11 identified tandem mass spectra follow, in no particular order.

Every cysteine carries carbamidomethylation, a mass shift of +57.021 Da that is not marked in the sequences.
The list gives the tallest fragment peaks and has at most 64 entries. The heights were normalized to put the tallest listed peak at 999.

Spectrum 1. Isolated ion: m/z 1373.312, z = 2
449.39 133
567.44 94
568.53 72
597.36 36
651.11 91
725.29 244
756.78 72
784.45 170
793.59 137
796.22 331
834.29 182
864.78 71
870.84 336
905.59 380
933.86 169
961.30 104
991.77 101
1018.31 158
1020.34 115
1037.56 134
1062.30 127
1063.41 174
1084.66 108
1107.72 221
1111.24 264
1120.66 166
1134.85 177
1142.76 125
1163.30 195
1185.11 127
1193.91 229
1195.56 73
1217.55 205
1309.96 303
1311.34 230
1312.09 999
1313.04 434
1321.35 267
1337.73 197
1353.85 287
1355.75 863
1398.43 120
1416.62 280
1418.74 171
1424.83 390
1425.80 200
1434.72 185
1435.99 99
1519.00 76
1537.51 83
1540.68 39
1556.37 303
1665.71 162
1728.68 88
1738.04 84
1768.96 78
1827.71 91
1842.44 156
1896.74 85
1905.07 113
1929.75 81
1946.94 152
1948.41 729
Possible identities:
- EAVLAITTPLAIQLPPVLIIGPYGTGK - 90%
Bonds covered: 6 of 26; Taxon: Homo sapiens; Residues whose order the peaks leave open: E1-I6, P9-I12, P15-L18, I19-K27
Fragment ions:
597.36 → b6
905.59 → y9
1193.91 → b12
1312.09 → y13
1313.04 → y13 M+1
1424.83 → y14
1425.80 → y14 M+1
1434.72 → b14
1946.94 → y19

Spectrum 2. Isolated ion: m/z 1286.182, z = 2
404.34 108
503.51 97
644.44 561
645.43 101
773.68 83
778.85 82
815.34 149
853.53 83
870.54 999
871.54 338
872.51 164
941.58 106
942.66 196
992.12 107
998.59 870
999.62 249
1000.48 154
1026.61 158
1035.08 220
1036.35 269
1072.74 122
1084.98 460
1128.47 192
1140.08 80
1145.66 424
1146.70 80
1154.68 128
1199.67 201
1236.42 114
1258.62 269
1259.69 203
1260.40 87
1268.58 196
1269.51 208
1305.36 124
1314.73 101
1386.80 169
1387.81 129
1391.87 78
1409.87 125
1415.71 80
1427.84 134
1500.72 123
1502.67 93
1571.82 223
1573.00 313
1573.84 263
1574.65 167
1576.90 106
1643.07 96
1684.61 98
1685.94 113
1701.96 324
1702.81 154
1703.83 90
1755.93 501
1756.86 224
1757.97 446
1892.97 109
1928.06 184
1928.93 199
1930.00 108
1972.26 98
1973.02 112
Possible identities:
- FQQVPTDALANKLFGAPEPSTIAR - 99%
Bonds covered: 12 of 23; Taxon: Homo sapiens; Residues whose order the peaks leave open: F1-Q3, P5-D7, A8-L9, P17-E18, P19-R24
Fragment ions:
404.34 → b3
644.44 → y6
645.43 → y6 M+1
853.53 → y8-NH3
870.54 → y8
871.54 → y8 M+1
941.58 → y9
998.59 → y10
999.62 → y10 M+1
1035.08 → y20²⁺
1084.98 → y21²⁺
1145.66 → y11
1146.70 → y11 M+1
1258.62 → y12
1259.69 → y12 M+1
1386.80 → y13
1387.81 → y13 M+1
1409.87 → b13-NH3
1500.72 → y14
1571.82 → y15
1701.96 → b16
1702.81 → b16 M+1
1755.93 → y17
1756.86 → y17 M+1
1928.06 → b18
1928.93 → b18 M+1

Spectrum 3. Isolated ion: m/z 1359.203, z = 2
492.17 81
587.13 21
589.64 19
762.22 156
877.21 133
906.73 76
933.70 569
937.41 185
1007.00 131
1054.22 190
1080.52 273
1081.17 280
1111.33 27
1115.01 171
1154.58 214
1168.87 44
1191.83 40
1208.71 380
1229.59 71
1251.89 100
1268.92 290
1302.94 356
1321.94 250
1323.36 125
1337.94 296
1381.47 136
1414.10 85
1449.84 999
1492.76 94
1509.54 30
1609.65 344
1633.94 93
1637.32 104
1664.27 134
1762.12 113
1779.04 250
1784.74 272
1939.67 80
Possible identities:
- IEVLQNELDDVQLQFSEQSTLIR - 90%
Bonds covered: 8 of 22; Taxon: Homo sapiens; Residues whose order the peaks leave open: E2-L8, D9-V11, S16-Q18, S19-R23
Fragment ions:
589.64 → y5
933.70 → y8
1080.52 → y9
1191.83 → y10-NH3
1208.71 → y10
1251.89 → b11-NH3
1268.92 → b11
1302.94 → y22²⁺
1321.94 → y11
1449.84 → y12
1492.76 → b13-NH3
1762.12 → y15-NH3
1779.04 → y15

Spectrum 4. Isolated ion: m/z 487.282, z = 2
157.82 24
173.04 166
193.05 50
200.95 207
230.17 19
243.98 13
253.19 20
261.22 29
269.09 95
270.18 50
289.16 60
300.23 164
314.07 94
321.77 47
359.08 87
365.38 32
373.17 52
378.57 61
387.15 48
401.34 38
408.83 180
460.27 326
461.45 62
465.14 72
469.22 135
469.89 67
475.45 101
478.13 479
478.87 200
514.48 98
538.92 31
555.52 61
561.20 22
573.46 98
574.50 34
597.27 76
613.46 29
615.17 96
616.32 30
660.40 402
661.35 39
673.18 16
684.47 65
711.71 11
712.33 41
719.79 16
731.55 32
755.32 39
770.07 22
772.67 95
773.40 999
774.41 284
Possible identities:
- SLLSLTPDK - 99%
Bonds covered: 6 of 8; Taxon: Homo sapiens; Residues whose order the peaks leave open: S1-L2, D8-K9
Fragment ions:
173.04 → a2
200.95 → b2
314.07 → b3
359.08 → y3
373.17 → a4
387.15 → y7²⁺
401.34 → b4
460.27 → y4
461.45 → y4 M+1
478.13 → precursor-H2O²⁺
514.48 → b5
573.46 → y5
574.50 → y5 M+1
597.27 → b6-H2O
615.17 → b6
616.32 → b6 M+1
660.40 → y6
661.35 → y6 M+1
712.33 → b7
755.32 → y7-H2O
773.40 → y7
774.41 → y7 M+1

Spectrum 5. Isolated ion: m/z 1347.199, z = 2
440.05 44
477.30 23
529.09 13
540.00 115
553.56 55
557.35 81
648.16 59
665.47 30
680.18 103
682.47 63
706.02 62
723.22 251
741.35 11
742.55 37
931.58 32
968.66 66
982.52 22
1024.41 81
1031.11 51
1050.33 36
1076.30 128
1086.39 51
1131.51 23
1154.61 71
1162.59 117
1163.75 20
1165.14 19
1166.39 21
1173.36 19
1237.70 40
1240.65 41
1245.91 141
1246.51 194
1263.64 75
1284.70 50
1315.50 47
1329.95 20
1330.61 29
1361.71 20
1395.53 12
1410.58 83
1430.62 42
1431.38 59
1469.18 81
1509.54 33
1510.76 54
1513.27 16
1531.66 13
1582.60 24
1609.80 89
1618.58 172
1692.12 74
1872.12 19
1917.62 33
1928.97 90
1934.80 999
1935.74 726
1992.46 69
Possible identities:
- TTPSATSLPQTVVM(+15.99)TSPVTLTSQTTK - 90%
Bonds covered: 10 of 25; Taxon: Homo sapiens; Residues whose order the peaks leave open: P3-S7, P9-V12, P17-L20, T21-S22, Q23-K26
Fragment ions:
440.05 → b5-H2O
477.30 → y4
648.16 → y6-NH3
665.47 → y6
706.02 → y13²⁺
741.35 → b8-H2O
1024.41 → y19²⁺
1162.59 → y11
1163.75 → y11 M+1
1166.39 → b12-H2O
1245.91 → y24²⁺
1263.64 → y12
1410.58 → y13
1430.62 → b14
1509.54 → y14
1531.66 → b15
1618.58 → b16
1934.80 → y18
1935.74 → y18 M+1

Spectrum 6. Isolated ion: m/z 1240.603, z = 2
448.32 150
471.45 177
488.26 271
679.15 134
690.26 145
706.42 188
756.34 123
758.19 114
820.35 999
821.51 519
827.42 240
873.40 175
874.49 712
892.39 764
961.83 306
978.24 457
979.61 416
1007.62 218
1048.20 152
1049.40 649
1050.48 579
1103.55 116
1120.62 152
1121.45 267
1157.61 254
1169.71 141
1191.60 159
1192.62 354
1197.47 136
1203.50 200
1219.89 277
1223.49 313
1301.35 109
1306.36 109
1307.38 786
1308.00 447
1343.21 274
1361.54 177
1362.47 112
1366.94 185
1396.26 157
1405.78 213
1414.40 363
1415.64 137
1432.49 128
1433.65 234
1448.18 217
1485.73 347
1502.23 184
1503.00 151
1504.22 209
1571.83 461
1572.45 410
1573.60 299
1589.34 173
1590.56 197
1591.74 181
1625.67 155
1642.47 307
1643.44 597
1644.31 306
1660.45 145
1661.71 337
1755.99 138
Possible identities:
- YNTAADALAALVDAAASAPQM(+15.99)DVSK - 90%
Bonds covered: 7 of 24; Taxon: Homo sapiens; Residues whose order the peaks leave open: Y1-L11, S17-M21, D22-K25
Fragment ions:
448.32 → y4
679.15 → a7
690.26 → b7-NH3
820.35 → y7 or b8
873.40 → b9-H2O or y8-H2O
978.24 → y9
1049.40 → y10
1120.62 → y11
1157.61 → b12-NH3
1191.60 → y12
1306.36 → y13
1405.78 → y14

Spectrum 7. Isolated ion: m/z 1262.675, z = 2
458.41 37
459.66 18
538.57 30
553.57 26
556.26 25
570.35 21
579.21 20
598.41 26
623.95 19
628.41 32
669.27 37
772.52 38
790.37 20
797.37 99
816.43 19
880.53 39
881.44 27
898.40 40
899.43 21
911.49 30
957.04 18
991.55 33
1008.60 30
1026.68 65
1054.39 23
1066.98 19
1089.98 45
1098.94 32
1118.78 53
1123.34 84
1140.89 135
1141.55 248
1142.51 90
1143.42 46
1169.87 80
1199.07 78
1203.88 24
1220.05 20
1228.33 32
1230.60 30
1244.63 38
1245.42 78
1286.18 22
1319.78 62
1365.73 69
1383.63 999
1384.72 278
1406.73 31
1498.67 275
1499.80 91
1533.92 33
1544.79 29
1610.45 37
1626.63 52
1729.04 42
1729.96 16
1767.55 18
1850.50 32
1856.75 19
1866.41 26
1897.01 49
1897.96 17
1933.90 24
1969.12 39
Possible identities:
- SIQQVLQTQDPPATM(+15.99)ELAVAVLR - 90%
Bonds covered: 9 of 22; Taxon: Homo sapiens; Residues whose order the peaks leave open: S1-V5, P11-A13, T14-L17, A18-V19, A20-R23
Fragment ions:
458.41 → y4
556.26 → b5
628.41 → y6
669.27 → b6
797.37 → b7
880.53 → b8-H2O
898.40 → b8
899.43 → b8 M+1
1008.60 → b9-H2O
1026.68 → b9
1118.78 → y10
1123.34 → b10-H2O
1141.55 → b10
1142.51 → b10 M+1
1365.73 → y13-H2O
1383.63 → y13
1384.72 → y13 M+1
1406.73 → b13
1498.67 → y14
1499.80 → y14 M+1
1897.01 → b17
1897.96 → b17 M+1
1969.12 → y18

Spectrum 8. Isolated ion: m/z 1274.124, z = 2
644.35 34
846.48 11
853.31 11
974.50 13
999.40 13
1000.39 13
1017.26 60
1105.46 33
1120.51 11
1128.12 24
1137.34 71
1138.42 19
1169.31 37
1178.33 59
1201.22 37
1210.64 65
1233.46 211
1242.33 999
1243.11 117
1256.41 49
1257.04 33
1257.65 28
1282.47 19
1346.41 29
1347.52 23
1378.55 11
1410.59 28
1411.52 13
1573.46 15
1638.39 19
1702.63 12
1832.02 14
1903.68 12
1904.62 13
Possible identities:
- SRAEAESM(+15.99)YQIKYEELQSLAGK - 90%
Bonds covered: 8 of 21; Taxon: Homo sapiens; Residues whose order the peaks leave open: S1-A5, S7-Q10, E15-G21
Fragment ions:
644.35 → b6
974.50 → y9
1017.26 → y17²⁺
1137.34 → y10
1138.42 → y10 M+1
1169.31 → b10
1201.22 → b21²⁺
1282.47 → b11
1410.59 → b12
1411.52 → b12 M+1
1702.63 → b14

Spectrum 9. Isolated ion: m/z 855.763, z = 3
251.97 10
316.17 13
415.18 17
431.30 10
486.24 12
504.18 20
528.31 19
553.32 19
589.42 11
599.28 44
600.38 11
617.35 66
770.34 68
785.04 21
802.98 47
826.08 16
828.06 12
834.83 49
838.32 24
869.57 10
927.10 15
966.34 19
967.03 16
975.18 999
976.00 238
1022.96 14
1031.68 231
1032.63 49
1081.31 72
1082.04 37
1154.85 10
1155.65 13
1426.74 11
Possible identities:
- ASVM(+15.99)VLPNSNTPAADLEVQQATHR - 90%
Bonds covered: 3 of 23; Taxon: Homo sapiens; Residues whose order the peaks leave open: A1-V3, M4-V5, P7-R24
Fragment ions:
599.28 → b6-H2O
600.38 → b6-H2O M+1
617.35 → b6
770.34 → y21³⁺
975.18 → y18²⁺
1031.68 → y19²⁺

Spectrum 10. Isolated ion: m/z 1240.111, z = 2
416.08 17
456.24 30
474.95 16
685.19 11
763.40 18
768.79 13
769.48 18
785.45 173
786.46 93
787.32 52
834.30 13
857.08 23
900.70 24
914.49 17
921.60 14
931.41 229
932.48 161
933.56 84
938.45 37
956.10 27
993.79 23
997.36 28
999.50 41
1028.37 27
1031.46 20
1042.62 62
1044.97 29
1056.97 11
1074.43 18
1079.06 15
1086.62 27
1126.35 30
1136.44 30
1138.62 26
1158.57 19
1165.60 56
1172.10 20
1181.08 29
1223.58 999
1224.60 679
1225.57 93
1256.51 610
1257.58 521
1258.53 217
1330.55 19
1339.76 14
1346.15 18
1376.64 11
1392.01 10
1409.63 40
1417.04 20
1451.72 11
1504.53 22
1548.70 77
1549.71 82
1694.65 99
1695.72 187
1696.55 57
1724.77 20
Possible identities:
- GRSELCLDLPDPPEDPVALETR - 90%
Bonds covered: 3 of 21; Taxon: Homo sapiens; Residues whose order the peaks leave open: G1-D8, L9-D11, P12-D15, P16-R22
Fragment ions:
685.19 → b6-H2O
785.45 → y7
786.46 → y7 M+1
931.41 → b8
932.48 → b8 M+1
1223.58 → y11
1224.60 → y11 M+1
1256.51 → b11
1257.58 → b11 M+1
1548.70 → y14
1549.71 → y14 M+1
1694.65 → b15

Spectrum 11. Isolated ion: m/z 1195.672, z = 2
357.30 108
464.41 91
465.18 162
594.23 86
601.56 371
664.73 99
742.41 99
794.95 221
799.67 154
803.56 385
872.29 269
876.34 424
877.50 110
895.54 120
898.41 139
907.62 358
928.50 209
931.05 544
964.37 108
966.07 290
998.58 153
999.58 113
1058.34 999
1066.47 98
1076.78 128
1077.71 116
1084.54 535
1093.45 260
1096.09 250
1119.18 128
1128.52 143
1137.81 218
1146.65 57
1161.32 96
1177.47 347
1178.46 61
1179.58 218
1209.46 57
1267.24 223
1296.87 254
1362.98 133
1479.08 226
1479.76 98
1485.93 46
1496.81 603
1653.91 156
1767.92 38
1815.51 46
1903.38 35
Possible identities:
- LAPDLLASISNISPHLM(+15.99)IVIASV - 90%
Bonds covered: 6 of 22; Taxon: Homo sapiens; Residues whose order the peaks leave open: L1-L6, A7-I9, S10-P14, H15-M17, V19-I20, A21-V23
Fragment ions:
601.56 → y6
895.54 → b17²⁺
998.58 → y9
999.58 → y9 M+1
1058.34 → b20²⁺
1479.08 → y14-H2O
1496.81 → y14
1767.92 → y17
1903.38 → b18

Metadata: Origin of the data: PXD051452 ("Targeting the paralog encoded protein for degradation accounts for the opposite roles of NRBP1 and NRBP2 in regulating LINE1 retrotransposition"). organism=Homo sapiens. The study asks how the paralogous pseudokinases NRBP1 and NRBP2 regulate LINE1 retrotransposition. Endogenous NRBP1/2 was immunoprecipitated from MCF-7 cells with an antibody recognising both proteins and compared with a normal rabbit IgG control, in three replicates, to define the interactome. Enzymatic digestion was performed using trypsin. Fragment masses are of low resolution, good to about 0.5 m/z.